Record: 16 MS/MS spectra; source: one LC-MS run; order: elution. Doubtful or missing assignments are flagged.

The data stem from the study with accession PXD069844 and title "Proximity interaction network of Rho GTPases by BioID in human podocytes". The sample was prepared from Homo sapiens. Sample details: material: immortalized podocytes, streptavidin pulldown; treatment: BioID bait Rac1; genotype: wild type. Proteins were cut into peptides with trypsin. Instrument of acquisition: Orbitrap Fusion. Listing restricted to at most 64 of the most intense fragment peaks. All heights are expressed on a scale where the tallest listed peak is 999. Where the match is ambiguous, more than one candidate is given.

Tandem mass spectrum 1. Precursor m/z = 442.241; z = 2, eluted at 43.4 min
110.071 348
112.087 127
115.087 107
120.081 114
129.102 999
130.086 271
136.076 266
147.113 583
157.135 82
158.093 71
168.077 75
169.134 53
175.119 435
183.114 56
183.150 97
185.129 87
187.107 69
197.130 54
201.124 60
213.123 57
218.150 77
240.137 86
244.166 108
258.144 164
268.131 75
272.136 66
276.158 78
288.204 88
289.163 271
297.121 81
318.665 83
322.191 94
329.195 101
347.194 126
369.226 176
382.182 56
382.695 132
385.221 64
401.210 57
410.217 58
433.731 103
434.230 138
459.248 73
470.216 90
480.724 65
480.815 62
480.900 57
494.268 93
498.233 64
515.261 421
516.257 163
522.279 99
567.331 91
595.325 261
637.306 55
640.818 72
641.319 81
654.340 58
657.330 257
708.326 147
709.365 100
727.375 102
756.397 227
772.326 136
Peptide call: (fo)-AIRPENR
P(correct): 80%
Other contenders: none found
Identified fragments: y1 175.119; y4 515.261; y2 289.163; b5 595.325; b3 369.226; immonium R-NH3 112.087; p-NH3^2+ 433.731; b6 709.365; a5 567.331; a2 185.129; y1-NH3 158.093; y2-NH3 272.136; y4-NH3 498.233; y5-NH3 654.340; b2 213.123

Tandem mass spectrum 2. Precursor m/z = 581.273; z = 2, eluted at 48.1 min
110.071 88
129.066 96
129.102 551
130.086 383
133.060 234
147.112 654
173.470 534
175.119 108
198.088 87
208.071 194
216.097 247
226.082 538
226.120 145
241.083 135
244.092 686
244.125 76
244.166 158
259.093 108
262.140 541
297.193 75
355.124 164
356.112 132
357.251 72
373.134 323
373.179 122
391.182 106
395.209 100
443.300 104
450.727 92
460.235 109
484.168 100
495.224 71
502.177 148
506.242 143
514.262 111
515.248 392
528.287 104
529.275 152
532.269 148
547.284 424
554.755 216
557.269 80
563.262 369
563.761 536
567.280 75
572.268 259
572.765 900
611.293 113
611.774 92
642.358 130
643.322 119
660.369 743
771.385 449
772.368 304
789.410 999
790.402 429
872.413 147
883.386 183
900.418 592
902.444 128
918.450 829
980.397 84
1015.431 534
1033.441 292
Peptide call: (fo)-SQEELREDK
P(correct): 90%
Other contenders: none found
Molecular formula: C46H76N14O21
Theoretical neutral mass: 1160.5309 Da
Backbone bonds with an ion: 7 of 8
Organism: Homo sapiens
Identified fragments: y6 789.410; p-NH3^2+ 572.765; y7 918.450; y5 660.369; b2 244.092; y1 147.112; y1-H2O 129.102; y2 262.140; b2-H2O 226.082; b8 1015.431; y4 547.284; y8-NH3^2+ 515.248; y1-NH3 130.086; b3 373.134; p-H2O^2+ 572.268; a2 216.097; b7-NH3 883.386; b3-H2O 355.124; y4-H2O 529.275; b4 502.177; internal EE-H2O 241.083; b3-NH3 356.112; y5-H2O 642.358; internal LRED 514.262; internal EE 259.093; y3 391.182; y6^2+ 395.209; b4-H2O 484.168; y7-H2O^2+ 450.727

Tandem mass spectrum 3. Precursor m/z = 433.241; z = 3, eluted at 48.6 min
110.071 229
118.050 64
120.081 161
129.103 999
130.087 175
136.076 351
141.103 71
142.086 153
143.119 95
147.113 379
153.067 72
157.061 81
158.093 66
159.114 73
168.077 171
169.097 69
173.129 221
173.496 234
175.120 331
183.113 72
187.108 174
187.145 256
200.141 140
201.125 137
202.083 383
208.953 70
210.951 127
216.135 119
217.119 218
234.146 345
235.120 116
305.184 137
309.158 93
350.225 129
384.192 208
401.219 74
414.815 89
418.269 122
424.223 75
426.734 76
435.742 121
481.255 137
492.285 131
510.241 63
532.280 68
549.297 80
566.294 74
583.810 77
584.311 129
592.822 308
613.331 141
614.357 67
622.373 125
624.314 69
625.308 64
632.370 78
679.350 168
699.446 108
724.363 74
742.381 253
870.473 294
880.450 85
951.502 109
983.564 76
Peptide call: unassigned

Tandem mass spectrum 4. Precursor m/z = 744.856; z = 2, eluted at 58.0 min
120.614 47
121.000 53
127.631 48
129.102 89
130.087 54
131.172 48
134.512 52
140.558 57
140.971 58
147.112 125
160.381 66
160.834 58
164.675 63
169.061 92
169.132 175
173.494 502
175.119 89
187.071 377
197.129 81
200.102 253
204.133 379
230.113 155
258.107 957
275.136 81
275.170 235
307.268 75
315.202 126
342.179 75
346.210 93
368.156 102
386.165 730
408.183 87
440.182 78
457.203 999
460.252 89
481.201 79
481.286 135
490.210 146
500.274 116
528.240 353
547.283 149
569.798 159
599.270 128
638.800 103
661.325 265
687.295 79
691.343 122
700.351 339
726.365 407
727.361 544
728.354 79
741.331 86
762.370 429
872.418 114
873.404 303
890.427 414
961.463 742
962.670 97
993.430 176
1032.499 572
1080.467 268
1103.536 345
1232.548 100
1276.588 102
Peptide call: (fo)-SAAQAAAQTNSNAAGK
P(correct): 85%
Other contenders: none found
Molecular formula: C58H97N21O25
Theoretical neutral mass: 1487.6964 Da
Backbone bonds with an ion: 14 of 15
Organism: Homo sapiens
Identified fragments: b5 457.203; b3 258.107; y10 961.463; b4 386.165; y11 1032.499; y8 762.370; y9 890.427; y2 204.133; b2 187.071; b6 528.240; y12 1103.536; y9-NH3 873.404; y7 661.325; internal AQ 200.102; y3 275.170; a3 230.113; y6 547.283; b7 599.270; y1 147.112; y9-H2O 872.418; b4-H2O 368.156; y4 346.210; b2-H2O 169.061; y1-H2O 129.102; y5 460.252; b5-NH3 440.182; internal AAQA 342.179; y1-NH3 130.087

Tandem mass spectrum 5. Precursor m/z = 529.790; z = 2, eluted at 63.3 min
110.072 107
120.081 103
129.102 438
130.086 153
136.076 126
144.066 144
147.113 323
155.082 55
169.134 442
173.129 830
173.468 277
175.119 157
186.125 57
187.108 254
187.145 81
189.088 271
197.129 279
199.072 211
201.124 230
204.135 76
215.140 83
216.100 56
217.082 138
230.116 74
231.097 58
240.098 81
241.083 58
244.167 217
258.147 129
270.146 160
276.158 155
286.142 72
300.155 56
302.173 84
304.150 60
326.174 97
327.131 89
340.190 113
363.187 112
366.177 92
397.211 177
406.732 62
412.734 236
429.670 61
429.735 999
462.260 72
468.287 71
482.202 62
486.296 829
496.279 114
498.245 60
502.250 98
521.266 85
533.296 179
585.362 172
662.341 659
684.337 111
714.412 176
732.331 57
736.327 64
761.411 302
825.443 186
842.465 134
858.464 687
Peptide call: TVPVEAVTS(fo)K
P(correct): 65%
Other contenders: TVPVEAVT(fo)SK 25%
The peaks do not settle the modification site.
Organism: Homo sapiens
Identified fragments for the first candidate: y8^2+ 429.735; a2 173.129; y8 858.464; y6 662.341; y1-H2O 129.102; y1 147.113; y7 761.411; b2 201.124; y5 533.296; internal PVEA 397.211; y1-NH3 130.086; y5-H2O^2+ 258.147; internal PVEAV 496.279; y3 363.187; internal PVE 326.174; y4 462.260; internal VEA 300.155

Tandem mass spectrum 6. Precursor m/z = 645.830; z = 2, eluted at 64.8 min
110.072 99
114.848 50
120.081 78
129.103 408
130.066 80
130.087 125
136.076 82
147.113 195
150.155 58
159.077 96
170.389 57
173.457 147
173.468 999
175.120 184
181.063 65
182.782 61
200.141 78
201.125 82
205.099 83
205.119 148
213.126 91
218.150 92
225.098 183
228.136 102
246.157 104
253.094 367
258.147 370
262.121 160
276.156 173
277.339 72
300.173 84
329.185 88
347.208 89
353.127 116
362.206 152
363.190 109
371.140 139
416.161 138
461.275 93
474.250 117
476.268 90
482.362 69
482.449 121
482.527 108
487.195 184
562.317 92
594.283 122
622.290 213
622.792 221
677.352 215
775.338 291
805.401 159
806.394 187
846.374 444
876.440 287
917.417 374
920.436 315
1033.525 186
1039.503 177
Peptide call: TGVLNEN(deam)TVSAGK
P(correct): 95%
Other contenders: none found
Molecular formula: C53H91N15O22
Theoretical neutral mass: 1289.6463 Da
Backbone bonds with an ion: 9 of 12
Organism: Homo sapiens
Identified fragments: y1-H2O 129.103; b3 258.147; y9 920.436; y7 677.352; y1 147.113; y8 806.394; y10 1033.525; y4 362.206; y1-NH3 130.087; b2 159.077; y5 461.275; y6 562.317

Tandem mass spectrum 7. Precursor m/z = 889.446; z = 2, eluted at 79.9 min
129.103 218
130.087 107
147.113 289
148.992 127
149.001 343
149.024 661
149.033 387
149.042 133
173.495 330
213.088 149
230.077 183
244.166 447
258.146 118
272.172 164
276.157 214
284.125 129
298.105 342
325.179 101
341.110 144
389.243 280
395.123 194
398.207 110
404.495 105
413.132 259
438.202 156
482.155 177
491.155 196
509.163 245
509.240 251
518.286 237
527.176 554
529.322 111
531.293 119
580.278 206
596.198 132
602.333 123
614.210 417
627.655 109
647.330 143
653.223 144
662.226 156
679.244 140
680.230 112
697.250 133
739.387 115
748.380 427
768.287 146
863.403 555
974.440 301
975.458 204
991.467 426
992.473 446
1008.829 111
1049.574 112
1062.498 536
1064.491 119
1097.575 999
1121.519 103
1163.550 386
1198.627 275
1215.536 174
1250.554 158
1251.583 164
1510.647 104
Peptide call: (fo)-SPAGPAATPAQAQAASTPR
P(correct): 85%
Other contenders: none found
Molecular formula: C74H120N24O27
Theoretical neutral mass: 1776.8755 Da
Backbone bonds with an ion: 9 of 18
Organism: Homo sapiens
Identified fragments: y11 1097.575; y12 1198.627; b6 509.240; b7 580.278; y2 272.172; b5 438.202; b2 213.088; b3 284.125; y6 602.333; y5 531.293; y16-NH3^2+ 739.387

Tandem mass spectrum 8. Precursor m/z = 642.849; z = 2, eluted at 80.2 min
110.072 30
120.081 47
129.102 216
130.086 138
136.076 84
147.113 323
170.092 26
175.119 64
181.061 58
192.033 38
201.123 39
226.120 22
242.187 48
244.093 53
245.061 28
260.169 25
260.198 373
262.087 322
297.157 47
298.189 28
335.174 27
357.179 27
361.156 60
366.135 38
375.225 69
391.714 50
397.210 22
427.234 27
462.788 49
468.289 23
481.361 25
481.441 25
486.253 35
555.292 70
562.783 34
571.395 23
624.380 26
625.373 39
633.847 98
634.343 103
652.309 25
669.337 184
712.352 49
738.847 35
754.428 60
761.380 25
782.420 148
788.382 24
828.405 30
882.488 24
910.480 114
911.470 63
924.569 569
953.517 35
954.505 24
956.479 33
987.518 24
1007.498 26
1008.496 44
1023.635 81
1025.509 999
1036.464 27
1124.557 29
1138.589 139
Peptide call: (fo)-IREQNLQDIK
P(correct): 85%
Other contenders: none found
Molecular formula: C54H93N17O19
Theoretical neutral mass: 1283.6834 Da
Backbone bonds with an ion: 8 of 9
Organism: Homo sapiens
Identified fragments: b8 1025.509; y2 260.198; y1 147.113; y1-H2O 129.102; b5 669.337; b6 782.420; b9 1138.589; y1-NH3 130.086; b7 910.480; p-NH3^2+ 634.343; p-H2O^2+ 633.847; b4 555.292; y3 375.225; a6 754.428; internal QD 244.093; b6^2+ 391.714; y2-H2O 242.187; y4-NH3 486.253; b2 298.189; b5^2+ 335.174; internal LQD 357.179; b3 427.234; b8-H2O 1007.498; b5-NH3 652.309; y8 987.518; a7 882.488

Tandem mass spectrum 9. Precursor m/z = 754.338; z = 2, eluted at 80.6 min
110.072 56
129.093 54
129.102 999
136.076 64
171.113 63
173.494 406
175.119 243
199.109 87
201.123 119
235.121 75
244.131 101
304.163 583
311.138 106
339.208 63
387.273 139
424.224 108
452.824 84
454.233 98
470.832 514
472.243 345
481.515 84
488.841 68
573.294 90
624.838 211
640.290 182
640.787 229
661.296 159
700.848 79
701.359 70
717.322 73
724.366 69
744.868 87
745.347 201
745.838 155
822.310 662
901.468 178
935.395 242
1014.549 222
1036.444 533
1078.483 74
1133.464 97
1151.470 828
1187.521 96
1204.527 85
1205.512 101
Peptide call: (fo)-SIKDTIC(cm)NQDER
P(correct): 80%
Other contenders: S(fo)IKDTIC(cm)NQDER 10%
The peaks do not settle the modification site.
Organism: Homo sapiens
Identified fragments for the first candidate: y9 1151.470; y6 822.310; y2 304.163; y8 1036.444; b4 472.243; y1 175.119; y7 935.395; y10^2+ isotope 640.787; p-H2O^2+ 745.347; y10^2+ 640.290; y5 661.296; p-NH3^2+ 745.838; a2 201.123; internal KD 244.131; b4-H2O 454.233; y9-H2O 1133.464; b5 573.294; b10 1204.527; b3-H2O 339.208

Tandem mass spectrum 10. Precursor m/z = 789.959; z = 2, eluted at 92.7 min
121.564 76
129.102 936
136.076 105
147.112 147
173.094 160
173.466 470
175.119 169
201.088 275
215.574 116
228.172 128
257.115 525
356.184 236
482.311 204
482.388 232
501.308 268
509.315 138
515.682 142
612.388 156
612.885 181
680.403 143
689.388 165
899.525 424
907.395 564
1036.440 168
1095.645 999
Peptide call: (fo)-EVVKPVPITSPAVSK
P(correct): 85%
Other contenders: none found
Molecular formula: C72H123N17O22
Theoretical neutral mass: 1577.9029 Da
Backbone bonds with an ion: 7 of 14
Organism: Homo sapiens
Identified fragments: y11 1095.645; y1-H2O 129.102; b2 257.115; y9 899.525; y5 501.308; b3 356.184; y7 689.388; y1 147.112; b6 680.403; internal VK 228.172

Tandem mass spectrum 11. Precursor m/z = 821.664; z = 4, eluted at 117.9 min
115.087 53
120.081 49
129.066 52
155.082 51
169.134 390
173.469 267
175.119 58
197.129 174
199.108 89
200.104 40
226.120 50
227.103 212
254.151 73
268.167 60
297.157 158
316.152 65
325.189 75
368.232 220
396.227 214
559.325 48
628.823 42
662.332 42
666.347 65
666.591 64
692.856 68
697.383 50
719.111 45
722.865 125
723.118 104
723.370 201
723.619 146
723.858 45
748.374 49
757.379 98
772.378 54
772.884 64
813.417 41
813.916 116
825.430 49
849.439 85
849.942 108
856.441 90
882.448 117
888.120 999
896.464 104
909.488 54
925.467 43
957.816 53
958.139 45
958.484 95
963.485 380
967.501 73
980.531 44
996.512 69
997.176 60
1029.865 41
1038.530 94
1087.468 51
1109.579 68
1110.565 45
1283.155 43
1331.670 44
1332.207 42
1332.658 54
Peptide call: unidentified

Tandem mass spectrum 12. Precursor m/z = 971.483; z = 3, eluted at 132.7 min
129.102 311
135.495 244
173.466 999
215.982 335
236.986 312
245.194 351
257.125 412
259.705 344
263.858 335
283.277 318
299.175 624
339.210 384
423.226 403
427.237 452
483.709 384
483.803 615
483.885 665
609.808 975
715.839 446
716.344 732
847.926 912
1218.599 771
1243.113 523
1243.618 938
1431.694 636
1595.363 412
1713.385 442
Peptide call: VAQQPLSLVGC(cm)EVVPDPSPDHLYSFR picked at isotope +1
P(correct): 60%
Other contenders: none found
Identified fragments: y10^2+ 609.808; b23-NH3^2+ 1243.618; y10 1218.599; y12^2+ isotope 716.344; b3 299.175; y22^2+ 1243.113; b4 427.237; y12^2+ 715.839

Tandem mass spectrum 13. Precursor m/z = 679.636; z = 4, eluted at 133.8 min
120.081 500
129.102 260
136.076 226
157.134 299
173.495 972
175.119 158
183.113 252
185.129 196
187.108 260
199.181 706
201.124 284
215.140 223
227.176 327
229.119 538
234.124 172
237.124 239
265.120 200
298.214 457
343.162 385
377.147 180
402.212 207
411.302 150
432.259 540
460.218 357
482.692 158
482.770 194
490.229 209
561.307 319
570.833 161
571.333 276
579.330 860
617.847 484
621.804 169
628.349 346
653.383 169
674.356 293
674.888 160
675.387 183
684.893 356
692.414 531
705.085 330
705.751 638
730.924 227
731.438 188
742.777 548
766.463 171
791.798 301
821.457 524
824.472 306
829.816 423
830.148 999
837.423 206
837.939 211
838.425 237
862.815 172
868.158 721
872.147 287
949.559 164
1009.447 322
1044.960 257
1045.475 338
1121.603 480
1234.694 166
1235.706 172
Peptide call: LDNFINRPVK(cm)LIIGDKEIFGISR
P(correct): 65%
Other contenders: none found
Identified fragments: y21^3+ isotope 830.148; y5 579.330; y22^3+ 868.158; internal LI-CO 199.181; y19^3+ 742.777; y4 432.259; b2 229.119; y6 692.414; y7 821.457; immonium F 120.081; y11^2+ 617.847; y10 1121.603; y21^3+ 829.816; b3 343.162; b11^2+ 684.893; b10^2+ 628.349; y18^3+ 705.085; internal LI 227.176; y10^2+ 561.307; y20^3+ 791.798; a2 201.124; y13^2+ 730.924; b4 490.229; b17^3+ 675.387; internal DNF 377.147; y21-NH3^2+ 1235.706; y11 1234.694; y8 949.559; y1 175.119

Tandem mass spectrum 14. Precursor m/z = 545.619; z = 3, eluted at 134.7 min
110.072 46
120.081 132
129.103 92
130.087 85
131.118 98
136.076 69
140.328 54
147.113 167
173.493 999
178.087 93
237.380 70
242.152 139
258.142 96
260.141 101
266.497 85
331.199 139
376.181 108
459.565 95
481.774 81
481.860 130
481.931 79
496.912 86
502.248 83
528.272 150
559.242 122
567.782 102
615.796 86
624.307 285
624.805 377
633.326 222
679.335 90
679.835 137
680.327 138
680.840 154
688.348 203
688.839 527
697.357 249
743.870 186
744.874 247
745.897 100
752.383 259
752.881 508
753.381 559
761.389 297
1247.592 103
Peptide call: IQQLQEILQDLQK + a calcium ion in place of two protons (+37.947 Da) (site open)
P(correct): 40%
Other contenders: none found
Identified fragments: y12-NH3^2+ isotope 753.381; y11-NH3^2+ 688.839; y12-NH3^2+ 752.881; y10-NH3^2+ 624.805; y12^2+ 761.389; y12-H2O^2+ 752.383; y11^2+ 697.357; y10^2+ 633.326; y11-H2O^2+ 688.348; y1 147.113; b2 242.152; b10 1247.592; y9-H2O^2+ 567.782; y2-NH3 258.142; y1-H2O 129.103; y1-NH3 130.087

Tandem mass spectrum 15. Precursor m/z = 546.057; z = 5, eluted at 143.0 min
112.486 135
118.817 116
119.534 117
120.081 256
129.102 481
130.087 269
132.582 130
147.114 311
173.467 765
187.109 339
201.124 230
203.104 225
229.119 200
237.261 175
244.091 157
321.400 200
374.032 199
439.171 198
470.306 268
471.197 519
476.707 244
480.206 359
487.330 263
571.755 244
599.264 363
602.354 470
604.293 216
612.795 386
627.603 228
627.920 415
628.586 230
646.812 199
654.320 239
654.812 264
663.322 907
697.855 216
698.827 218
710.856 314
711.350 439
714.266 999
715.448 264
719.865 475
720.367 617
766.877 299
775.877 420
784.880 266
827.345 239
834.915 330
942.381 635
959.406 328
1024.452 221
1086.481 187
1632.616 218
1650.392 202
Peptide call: QEDKDDLDVTELTNEDLLDQLVK with a calcium ion in place of two protons (+37.947 Da) (unlocalised)
P(correct): 40%
Other contenders: none found
Identified fragments: b6-NH3 714.266; y11^2+ 663.322; b8-NH3 942.381; y12^2+ isotope 720.367; b8-H2O^2+ 471.197; y1-H2O 129.102; y12^2+ 719.865; y5 602.354; y12-NH3^2+ 711.350; y13-NH3^2+ 775.877; y10^2+ 612.795; b8^2+ 480.206; y14^2+ 834.915; b8 959.406; y12-H2O^2+ 710.856; y1 147.114; y1-NH3 130.087; y4-NH3 470.306; y11-NH3^2+ 654.812; y6 715.448; y4 487.330; b10-NH3^2+ 571.755; y11-H2O^2+ 654.320; b7-NH3 827.345; internal VT 201.124; y10-NH3^2+ 604.293; internal DL 229.119

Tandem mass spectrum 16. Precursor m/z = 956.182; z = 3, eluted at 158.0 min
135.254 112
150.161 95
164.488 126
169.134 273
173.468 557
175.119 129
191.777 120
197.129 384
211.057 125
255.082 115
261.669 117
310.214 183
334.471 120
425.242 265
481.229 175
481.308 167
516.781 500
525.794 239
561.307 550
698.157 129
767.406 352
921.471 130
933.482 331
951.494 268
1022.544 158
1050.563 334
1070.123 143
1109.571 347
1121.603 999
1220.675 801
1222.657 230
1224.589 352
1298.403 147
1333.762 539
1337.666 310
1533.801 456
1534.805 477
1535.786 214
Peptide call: QILGQLD(-h2o)GGSVAVLPVIDSTNQYLLDR
P(correct): 25%
Other contenders: QILGQLDGGS(-h2o)VAVLPVIDSTNQYLLDR 10%
The peaks do not settle the modification site.
Identified fragments for the first candidate: b12 1121.603; b13 1220.675; b14 1333.762; y13 isotope 1534.805; y13 1533.801; internal PV 197.129; y13^2+ 767.406; y10 1224.589; y9 1109.571; b11 1050.563; b10-H2O 933.482; y11 1337.666; internal PV-CO 169.134; b10 951.494; internal PVID 425.242; internal VLP 310.214; y8 1022.544; y7 921.471; y1 175.119